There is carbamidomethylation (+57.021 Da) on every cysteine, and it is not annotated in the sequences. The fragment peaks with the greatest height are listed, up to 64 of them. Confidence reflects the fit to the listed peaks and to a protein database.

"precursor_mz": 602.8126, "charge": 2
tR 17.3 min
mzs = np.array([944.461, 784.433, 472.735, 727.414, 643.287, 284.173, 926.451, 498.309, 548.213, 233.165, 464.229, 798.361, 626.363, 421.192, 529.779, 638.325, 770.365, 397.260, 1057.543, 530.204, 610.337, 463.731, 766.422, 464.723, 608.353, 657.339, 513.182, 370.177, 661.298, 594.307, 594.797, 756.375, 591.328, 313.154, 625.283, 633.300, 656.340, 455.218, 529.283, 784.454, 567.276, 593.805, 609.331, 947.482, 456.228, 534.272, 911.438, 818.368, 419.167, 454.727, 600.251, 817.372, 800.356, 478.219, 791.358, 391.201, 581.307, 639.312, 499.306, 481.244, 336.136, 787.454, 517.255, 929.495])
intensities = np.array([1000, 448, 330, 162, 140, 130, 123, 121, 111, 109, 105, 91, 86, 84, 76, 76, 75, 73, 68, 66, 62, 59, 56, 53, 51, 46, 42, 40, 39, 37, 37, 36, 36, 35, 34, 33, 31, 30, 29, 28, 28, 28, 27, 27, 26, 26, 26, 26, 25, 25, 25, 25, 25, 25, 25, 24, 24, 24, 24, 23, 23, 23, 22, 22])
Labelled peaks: y2 +HK 284.173, y3 +I 397.260, y4 +T 498.309, y5 +Q 626.363, y6 +T 727.414, y7 +G 784.433, y8 +C 944.461, y8²⁺ 472.735, y9 +I 1057.543, y9²⁺ 529.283, b3 +FIC 421.192, b4 +G 478.219, y5-H2O 608.353, y5-NH3 609.331, y7-H2O 766.422, y8-H2O 926.451, y8-H2O²⁺ 463.731, y8-NH3²⁺ 464.229, b7-NH3 791.358, a2 233.165, precursor-H2O²⁺ 593.805, precursor-NH3²⁺ 594.307
Likeliest peptide: FICGTQTIHK, near certain, 99%
PTMs: only the fixed ones; Formula: C53H85N15O15S; Measured neutral mass: 1203.611 Da; Order not shown by the fragments: H9-K10

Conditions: This sample is of Adineta vaga origin. Conditions of this sample: material: whole animal soluble protein extract. Proteins were cut into peptides with trypsin. Instrument of acquisition: timsTOF Pro.